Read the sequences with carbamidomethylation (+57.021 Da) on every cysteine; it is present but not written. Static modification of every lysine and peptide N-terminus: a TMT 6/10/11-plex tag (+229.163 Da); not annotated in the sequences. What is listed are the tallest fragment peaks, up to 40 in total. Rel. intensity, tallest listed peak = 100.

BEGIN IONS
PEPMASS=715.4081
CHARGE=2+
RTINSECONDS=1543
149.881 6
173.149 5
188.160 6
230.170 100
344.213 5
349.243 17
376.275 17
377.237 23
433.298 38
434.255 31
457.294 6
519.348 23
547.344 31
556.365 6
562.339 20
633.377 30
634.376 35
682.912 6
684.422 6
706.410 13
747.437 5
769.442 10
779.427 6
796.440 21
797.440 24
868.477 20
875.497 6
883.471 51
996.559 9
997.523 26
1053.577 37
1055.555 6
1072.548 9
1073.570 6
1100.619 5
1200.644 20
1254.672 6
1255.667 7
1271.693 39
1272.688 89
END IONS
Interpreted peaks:
230.170: intact tag
883.471: y6
433.298: y2
1053.577: y8
634.376: b4
434.255: b2
547.344: b3
633.377: y4
997.523: b7
797.440: b5
519.348: a3
377.237: b1
796.440: y5
562.339: y3
868.477: b6
376.275: y1
349.243: a1
769.442: a5
996.559: y7
779.427: b5-H2O
Proposed peptide: FGISYAEGK (high, 99%)
Modifications: only the fixed ones | Explained intensity: 69% | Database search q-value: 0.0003 | Observed mass: 1428.802 Da

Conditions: Organism(s): Arabidopsis thaliana. Sample details: material: seedling. Protein cleavage by trypsin. Recorded with HCD fragmentation (instrument: Q Exactive).